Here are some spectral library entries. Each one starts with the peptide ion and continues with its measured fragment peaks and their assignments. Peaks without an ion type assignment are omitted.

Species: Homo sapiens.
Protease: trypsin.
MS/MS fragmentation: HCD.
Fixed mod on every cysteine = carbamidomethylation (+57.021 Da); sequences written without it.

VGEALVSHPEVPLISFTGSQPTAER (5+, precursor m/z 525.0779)
120.08 480 immonium F
157.10 121 b2
158.09 38 y1-NH3
159.08 95 internal TG
175.12 226 y1
183.15 111 internal PL-CO
187.07 72 internal GE
198.09 59 internal SQ-H2O
201.09 93 internal EA
207.11 338 internal SF-CO
211.14 96 internal PL
216.10 43 internal SQ
221.13 49 internal FT-CO
225.10 40 internal SH
227.10 56 internal PE
231.11 46 internal FT-H2O
235.11 102 internal SF
249.12 52 internal FT
258.11 116 internal GEA
286.14 51 b3
287.15 258 y5++
304.16 65 y2
318.14 43 internal SFT-H2O
326.17 88 internal PEV
336.16 39 internal SFT
342.18 43 y6-H2O++
357.17 61 b4
375.20 213 y3
464.73 70 y9-H2O++
470.26 40 b5
476.25 270 y4
510.26 50 b10++
555.29 427 y5-H2O
559.80 130 b11++
573.30 999 y5
608.33 79 b12++
608.82 93 b12++ 13C
664.86 45 b13++
665.36 48 b13++ 13C
684.33 50 y6-NH3
701.36 38 y6
788.39 48 y7
793.42 59 b8
827.41 63 y8-H2O
845.41 145 y8
946.46 71 y9
1019.52 151 b10
1118.58 267 b11
Probability correct: 0.99

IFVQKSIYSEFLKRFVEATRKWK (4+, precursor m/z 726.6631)
120.08 949 immonium F
129.10 527 y1-H2O
136.08 230 immonium Y
228.13 231 internal VQ
233.16 999 a2
261.16 772 b2
360.23 102 b3
375.20 95 internal FVQ
660.88 100 y10++
696.72 125 y16+++
698.39 144 y22++++
698.65 120 y22++++ 13C
724.93 154 y11++
763.42 282 y18+++
781.47 167 y12++
789.47 163 y6
806.12 271 y19+++
806.46 473 y19+++ 13C
846.50 100 y13-NH3++
855.00 319 y13++
881.83 137 y21+++
882.16 314 y21+++ 13C
918.52 99 y7
919.52 266 y14++
954.04 115 y15-H2O++
963.04 453 y15++
1036.07 168 y16-NH3++
1044.57 538 y16++
1101.12 153 y17++
1101.62 255 y17++ 13C
1136.12 213 y18-NH3++
1144.64 586 y18++
1208.68 221 y19++
Probability correct: 0.99

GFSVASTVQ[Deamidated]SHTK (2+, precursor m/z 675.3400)
110.07 70 immonium H
120.08 818 immonium F
129.10 230 y1-H2O
130.09 72 y1-NH3
147.11 77 y1
159.11 417 internal SV-CO
177.10 773 a2
187.11 139 internal SV
205.10 428 b2
207.11 218 internal FS-CO
217.10 72 internal FS-H2O
225.10 155 internal SH
235.11 221 internal FS
239.12 123 internal HT
248.16 164 y2
274.12 999 b3-H2O
292.13 484 b3
326.15 137 internal SHT
367.21 137 y3-H2O
373.19 208 b4-H2O
385.22 191 y3
454.24 170 y4-H2O
472.25 529 y4
583.29 152 y5-H2O
601.29 281 y5
700.37 323 y6
801.41 282 y7
870.44 140 y8-H2O
888.45 697 y8
941.47 250 y9-H2O
959.49 827 y9
1145.58 68 y11
Probability correct: 0.99